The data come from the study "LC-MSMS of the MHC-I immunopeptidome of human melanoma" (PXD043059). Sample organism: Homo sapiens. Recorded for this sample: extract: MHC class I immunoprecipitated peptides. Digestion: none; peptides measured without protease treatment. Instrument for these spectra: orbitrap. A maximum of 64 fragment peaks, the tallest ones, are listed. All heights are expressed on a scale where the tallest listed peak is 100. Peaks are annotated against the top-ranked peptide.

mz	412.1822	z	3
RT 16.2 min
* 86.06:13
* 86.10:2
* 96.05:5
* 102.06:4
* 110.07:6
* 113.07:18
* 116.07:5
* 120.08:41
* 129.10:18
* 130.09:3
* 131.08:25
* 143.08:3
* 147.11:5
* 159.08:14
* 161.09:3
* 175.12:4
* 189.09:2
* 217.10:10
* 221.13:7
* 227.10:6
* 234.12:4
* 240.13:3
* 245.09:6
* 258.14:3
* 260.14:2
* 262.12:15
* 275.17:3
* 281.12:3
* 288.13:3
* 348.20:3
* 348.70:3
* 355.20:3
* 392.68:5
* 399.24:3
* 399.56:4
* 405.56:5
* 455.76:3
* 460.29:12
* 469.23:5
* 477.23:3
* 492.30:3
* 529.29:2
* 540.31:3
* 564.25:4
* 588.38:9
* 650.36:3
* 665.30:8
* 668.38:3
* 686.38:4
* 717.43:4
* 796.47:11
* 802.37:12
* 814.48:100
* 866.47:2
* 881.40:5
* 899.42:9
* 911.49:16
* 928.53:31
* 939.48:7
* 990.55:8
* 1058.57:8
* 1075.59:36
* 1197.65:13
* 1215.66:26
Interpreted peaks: 175.12 = y1 +R | 477.23 = y4 +GMN | 564.25 = y5 +S | 665.30 = y6 +T | 802.37 = y7 +H | 899.42 = y8 +P | 189.09 = b2 +ST | 392.68 = y7-H2O^2 | 881.40 = y8-H2O | 161.09 = a2 | 110.07 = imm. H
Leading candidate: STM[Oxidation]PHTSGMNR
Confidence in the match: 0.90
Monoisotopic mass: 1233.5230 Da; Precursor mass error: +1.4 ppm; Share of listed intensity explained: 10%; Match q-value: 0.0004; Taxon: Homo sapiens; Precursor neutral mass: 1233.525 Da; Order taken from the database: S1-T2, G8-N10
Likely co-fragmented peptide: GTFNPEKGKQK [z=3] - 147.11 = y1 | 159.08 = b2 | 275.17 = y2 | 460.29 = y4 | 588.38 = y5 | 717.43 = y6 | 814.48 = y7 | 928.53 = y8 | 1075.59 = y9